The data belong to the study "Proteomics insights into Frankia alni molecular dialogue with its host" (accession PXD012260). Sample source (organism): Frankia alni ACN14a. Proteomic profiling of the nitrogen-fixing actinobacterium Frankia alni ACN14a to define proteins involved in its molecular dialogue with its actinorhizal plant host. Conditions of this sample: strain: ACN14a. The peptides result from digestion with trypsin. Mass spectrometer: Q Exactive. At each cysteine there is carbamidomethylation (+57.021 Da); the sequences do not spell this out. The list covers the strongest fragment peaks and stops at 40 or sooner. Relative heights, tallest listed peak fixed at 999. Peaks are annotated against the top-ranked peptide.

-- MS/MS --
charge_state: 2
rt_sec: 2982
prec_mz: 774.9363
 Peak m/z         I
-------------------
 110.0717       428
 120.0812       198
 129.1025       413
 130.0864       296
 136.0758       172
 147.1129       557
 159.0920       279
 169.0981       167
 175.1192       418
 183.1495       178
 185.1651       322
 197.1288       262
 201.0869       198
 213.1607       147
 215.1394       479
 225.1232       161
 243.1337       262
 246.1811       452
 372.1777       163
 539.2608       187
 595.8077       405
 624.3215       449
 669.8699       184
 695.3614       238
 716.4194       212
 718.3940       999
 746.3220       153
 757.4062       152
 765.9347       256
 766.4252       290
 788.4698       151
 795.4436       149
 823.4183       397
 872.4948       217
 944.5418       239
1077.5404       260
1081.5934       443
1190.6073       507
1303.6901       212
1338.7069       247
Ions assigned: 147.1129 [y1]; 246.1811 [y2]; 716.4194 [y6]; 1081.5934 [y9]; 669.8699 [y12^2]; 718.3940 [y13^2]; 1190.6073 [b11]; 595.8077 [b11^2]; 1303.6901 [b12]; 129.1025 [y1-H2O]; 130.0864 [y1-NH3]; 183.1495 [a2]; 765.9347 [parent-H2O^2]; 766.4252 [parent-NH3^2]; 185.1651 [int. IV-CO]; 213.1607 [int. IV]; 215.1394 [int. EI-CO]; 225.1232 [int. EI-H2O]; 243.1337 [int. EI]; 372.1777 [int. EEI]; 110.0717 [immonium H]
Call: LPGTVHEVVEEIVK
Match confidence: confident, 99%
Modified residues: none
Mass error: +1.4 ppm
Bonds covered: 7 of 13
Species: Frankia alni